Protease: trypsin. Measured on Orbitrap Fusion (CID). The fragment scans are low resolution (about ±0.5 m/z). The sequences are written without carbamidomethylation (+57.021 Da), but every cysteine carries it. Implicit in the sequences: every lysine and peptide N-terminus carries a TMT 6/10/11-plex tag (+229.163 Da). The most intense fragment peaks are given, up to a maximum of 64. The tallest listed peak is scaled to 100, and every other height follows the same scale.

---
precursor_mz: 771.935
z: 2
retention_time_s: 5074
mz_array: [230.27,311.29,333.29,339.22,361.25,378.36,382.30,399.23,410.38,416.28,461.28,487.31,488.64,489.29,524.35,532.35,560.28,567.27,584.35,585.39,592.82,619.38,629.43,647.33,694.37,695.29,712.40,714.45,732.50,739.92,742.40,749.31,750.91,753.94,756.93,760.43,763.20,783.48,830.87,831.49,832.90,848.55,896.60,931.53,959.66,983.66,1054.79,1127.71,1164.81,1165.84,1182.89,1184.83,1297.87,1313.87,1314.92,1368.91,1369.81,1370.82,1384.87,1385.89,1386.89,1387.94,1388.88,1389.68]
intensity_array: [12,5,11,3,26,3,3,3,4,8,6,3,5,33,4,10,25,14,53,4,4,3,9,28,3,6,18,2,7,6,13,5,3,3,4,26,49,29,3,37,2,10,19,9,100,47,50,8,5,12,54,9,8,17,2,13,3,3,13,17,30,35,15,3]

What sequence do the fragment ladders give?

The precursor at m/z 771.935, charge 2+, has a neutral mass of 1541.855 Da.

Starting from water plus a proton (19.018), the y series reads from the C-terminus:
y? 416.28: +397.26 = residues not identified by this step
y? 487.31: +71.03 = A
y? 584.35: +97.04 = P
y? 712.40: +128.05 = Q
y? 783.48: +71.08 = A
y? 896.60: +113.12 = L/I
y? 983.66: +87.06 = S
y? 1054.79: +71.13 = A
y? 1182.89: +128.10 = Q
What is left from the last y ion to MH+: 359.97 = M with the terminal +229.16

b series, read from the N-terminus, starting from a proton (1.007):
b1 361.25: +360.24 = M with the terminal +229.16
b2 489.29: +128.04 = Q
b3 560.28: +70.99 = A
b4 647.33: +87.05 = S
b5 760.43: +113.10 = L/I
b6 831.49: +71.06 = A
b7 959.66: +128.17 = Q
b9 1127.71: +168.05 = tentatively A + P, order unknown
b11 1297.87: +170.16 = tentatively A + V, or G + L/I, order unknown
b12 1368.91: +71.04 = A
Interval from the last b ion to the full peptide (MH+ less H2O): 155.94 = R

Sequence with mass gaps: MQASLAQPA<gap 170.16>AR. I and L are not distinguished.

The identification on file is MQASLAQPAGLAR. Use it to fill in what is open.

170.16 Da is GL, whose residues add up to 170.106.
Whole peptide: calculated 1541.855 Da, measured 1541.855.

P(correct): 0.99
Peak identities: {"a1": 333.29, "b1": 361.25, "y4-17": 399.23, "y4": 416.28, "a2": 461.28, "y5": 487.31, "b2": 489.29, "a3": 532.35, "b3": 560.28, "y6-17": 567.27, "y6": 584.35, "y6 M+1": 585.39, "a4": 619.38, "b4-18": 629.43, "b4": 647.33, "y7-18": 694.37, "y7": 712.40, "a5": 732.50, "b5-18": 742.40, "b5": 760.43, "precursor-18^2": 763.20, "y8": 783.48, "b6": 831.49, "y9": 896.60, "a7": 931.53, "b7": 959.66, "y10": 983.66, "y11": 1054.79, "b9": 1127.71, "y12-18": 1164.81, "y12": 1182.89, "b11": 1297.87, "b12": 1368.91, "b12 M+1": 1369.81}